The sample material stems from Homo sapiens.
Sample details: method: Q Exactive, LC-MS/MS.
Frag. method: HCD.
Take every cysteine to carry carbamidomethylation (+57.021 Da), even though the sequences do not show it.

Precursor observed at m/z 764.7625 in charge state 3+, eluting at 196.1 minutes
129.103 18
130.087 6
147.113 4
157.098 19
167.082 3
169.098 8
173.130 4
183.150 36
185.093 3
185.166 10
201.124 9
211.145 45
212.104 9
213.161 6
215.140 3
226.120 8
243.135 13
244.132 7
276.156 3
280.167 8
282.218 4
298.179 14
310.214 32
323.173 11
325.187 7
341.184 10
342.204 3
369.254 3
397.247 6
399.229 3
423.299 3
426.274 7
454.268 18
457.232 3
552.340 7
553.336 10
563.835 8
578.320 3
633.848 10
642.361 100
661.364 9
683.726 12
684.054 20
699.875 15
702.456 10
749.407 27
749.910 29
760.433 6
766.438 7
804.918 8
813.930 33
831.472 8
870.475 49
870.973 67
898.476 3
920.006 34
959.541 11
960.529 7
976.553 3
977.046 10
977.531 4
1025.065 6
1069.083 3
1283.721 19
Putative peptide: (+43.01)-LSPLVLEVDPNIQAVRTQEK (99%)
PTMs: carbamylation on the N-terminus; Formula: C100H170N28O33; Monoisotopic mass: 2291.2485 Da; Error: +7.5 ppm; Intensity explained: 87%; Backbone bonds with an ion: 15 of 19; Taxon: Homo sapiens; Measured neutral mass: 2291.266 Da
Fragment annotation: {"a1": 129.10, "y1-NH3": 130.09, "y1": 147.11, "b1": 157.10, "internal SP-H2O": 167.08, "internal PL-CO": 183.15, "internal SP": 185.09, "internal LV-CO": 185.17, "internal PL": 211.15, "internal PN": 212.10, "internal LV": 213.16, "internal LE-CO": 215.14, "b2-H2O": 226.12, "internal LE": 243.14, "b2": 244.13, "y2": 276.16, "internal SPL-H2O": 280.17, "internal SPL": 298.18, "internal PLV": 310.21, "b3-H2O": 323.17, "internal PNI": 325.19, "b3": 341.18, "internal VLE": 342.20, "internal SPLV": 397.25, "internal PLVL": 423.30, "a4": 426.27, "b4": 454.27, "internal LEVD": 457.23, "internal PLVLE": 552.34, "b5": 553.34, "y11-NH3(2+)": 633.85, "y11(2+)": 642.36, "y5": 661.36, "y12(2+)": 699.88, "y13(2+)": 749.41, "y13(2+) M+1": 749.91, "y6": 760.43, "y14-H2O(2+)": 804.92, "y14(2+)": 813.93, "y7": 831.47, "y15(2+)": 870.48, "y15(2+) M+1": 870.97, "y16(2+)": 920.01, "y8": 959.54, "y17(2+)": 976.55, "y18(2+)": 1025.07, "y11": 1283.72}